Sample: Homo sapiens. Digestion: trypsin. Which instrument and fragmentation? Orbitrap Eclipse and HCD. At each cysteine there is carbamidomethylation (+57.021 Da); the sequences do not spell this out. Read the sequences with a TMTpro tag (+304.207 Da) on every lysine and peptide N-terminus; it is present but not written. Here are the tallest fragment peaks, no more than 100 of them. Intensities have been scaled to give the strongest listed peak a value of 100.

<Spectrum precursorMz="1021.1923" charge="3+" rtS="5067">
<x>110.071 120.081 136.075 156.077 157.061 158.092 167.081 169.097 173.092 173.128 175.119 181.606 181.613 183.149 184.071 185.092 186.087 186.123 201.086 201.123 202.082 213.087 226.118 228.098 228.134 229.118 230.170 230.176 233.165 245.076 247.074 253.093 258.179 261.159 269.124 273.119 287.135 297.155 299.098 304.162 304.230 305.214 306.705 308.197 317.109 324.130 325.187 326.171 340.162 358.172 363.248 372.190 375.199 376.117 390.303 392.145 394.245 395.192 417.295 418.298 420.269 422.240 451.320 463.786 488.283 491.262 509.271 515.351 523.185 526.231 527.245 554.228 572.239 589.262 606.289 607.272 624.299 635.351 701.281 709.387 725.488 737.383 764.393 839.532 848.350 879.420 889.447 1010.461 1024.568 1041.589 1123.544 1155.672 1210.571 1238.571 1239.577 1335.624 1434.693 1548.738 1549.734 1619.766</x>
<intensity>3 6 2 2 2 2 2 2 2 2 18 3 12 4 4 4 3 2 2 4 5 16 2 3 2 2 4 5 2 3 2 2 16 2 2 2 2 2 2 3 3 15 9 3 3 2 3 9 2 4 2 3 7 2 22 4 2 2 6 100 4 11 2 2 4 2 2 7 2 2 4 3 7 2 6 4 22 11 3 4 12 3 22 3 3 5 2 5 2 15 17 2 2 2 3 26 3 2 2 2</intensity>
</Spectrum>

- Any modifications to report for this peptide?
  Nope.

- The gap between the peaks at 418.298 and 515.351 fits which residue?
  Observed difference: 97.053. Matching residue: proline (P). Residue mass: 97.053.

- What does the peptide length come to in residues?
  26 residues.

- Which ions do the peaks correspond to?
  y1 +R 175.119; y2 +E 304.162; y3 +A 375.199; y4 +I 488.283; y5 +F 635.351; y6 +E 764.393; y7 +D 879.420; y8 +M 1010.461; y9 +L 1123.544; y10 +D 1238.571; y11 +P 1335.624; y12 +V 1434.693; y13 +N 1548.738; y14 +A 1619.766; b1 +L 418.298; b2 +P 515.351; b4 +PL 725.488; b5 +N 839.532; b7 +SD 1041.589; y1-NH3 158.092; y2-NH3 287.135; y3-NH3 358.172; b7-NH3 1024.568; a1 390.303; internal-AE-CO 173.092; internal-NS-H2O 184.071; internal-PD-CO 185.092; internal-AN 186.087; internal-AE 201.086; internal-DI-CO 201.123; internal-NS 202.082; internal-PD 213.087; internal-LN 228.134; internal-DI 229.118; internal-FI-CO 233.165; internal-DE 245.076; internal-MD 247.074; internal-FI 261.159; internal-SAN 273.119; internal-NSD-H2O 299.098; internal-PPL 308.197; internal-NSD 317.109; internal-PLN 325.187; internal-PDL 326.171; internal-SANV 372.190; internal-MDE 376.117; internal-DEF 392.145; internal-PPLN 422.240; internal-PPLNS 509.271; internal-MDEF 523.185; internal-PLNSD 527.245; internal-PDLMD 572.239; internal-PPLNSD 624.299; internal-PDLMDE 701.281; imm. F 120.081; tag ion 305.214; y10 iso1 1239.577; y13 iso1 1549.734

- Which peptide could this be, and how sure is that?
  1. LPPLNSDIGGSSANVPDLMDEFIAER (99%)